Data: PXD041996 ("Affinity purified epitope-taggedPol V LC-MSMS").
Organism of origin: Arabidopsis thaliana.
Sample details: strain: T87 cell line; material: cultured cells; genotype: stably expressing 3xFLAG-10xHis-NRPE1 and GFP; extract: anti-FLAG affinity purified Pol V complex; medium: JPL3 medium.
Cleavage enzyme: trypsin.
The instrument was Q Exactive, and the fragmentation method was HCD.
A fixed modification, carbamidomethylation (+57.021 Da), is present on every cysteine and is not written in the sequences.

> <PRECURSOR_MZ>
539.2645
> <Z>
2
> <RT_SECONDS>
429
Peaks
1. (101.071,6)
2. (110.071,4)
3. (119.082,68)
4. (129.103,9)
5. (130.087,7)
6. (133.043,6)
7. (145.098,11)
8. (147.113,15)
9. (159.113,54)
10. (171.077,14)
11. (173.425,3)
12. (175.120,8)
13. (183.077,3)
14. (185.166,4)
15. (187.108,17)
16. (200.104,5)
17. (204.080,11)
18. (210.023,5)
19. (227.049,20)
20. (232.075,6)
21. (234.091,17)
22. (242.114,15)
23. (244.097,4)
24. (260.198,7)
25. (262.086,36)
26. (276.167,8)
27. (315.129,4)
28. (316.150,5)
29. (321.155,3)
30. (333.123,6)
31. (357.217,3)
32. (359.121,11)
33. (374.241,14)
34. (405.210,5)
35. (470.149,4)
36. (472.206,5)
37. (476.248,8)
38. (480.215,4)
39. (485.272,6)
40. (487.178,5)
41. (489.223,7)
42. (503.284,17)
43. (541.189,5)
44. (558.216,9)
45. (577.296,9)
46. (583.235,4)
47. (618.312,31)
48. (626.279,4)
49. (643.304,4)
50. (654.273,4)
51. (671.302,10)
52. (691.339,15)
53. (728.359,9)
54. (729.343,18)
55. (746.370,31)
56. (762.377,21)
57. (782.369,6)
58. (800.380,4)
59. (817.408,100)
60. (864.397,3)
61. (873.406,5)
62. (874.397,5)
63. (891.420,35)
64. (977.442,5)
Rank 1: SVEANTAETR (confidence 99%)
PTMs: none
Chemical formula: C42H72N14O19
Calculated monoisotopic mass: 1076.5098 Da
Precursor mass error: +4.3 ppm
Share of listed intensity explained: 25%
Backbone bonds with an ion: 8 of 9
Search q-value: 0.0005
Observed mass: 1076.514 Da
Termini: one end was not made by the enzyme
Residues the ladder does not order: S1-V2
What each peak is: y1+ (175.120), y2+ (276.167), y3+ (405.210), y4+ (476.248), y5+ (577.296), y6+ (691.339), y7+ (762.377), y8+ (891.420), b2+ (187.108), b3+ (316.150), y8-H2O+ (873.406), y8-NH3+ (874.397), a2+ (159.113), internal-EAN (315.129)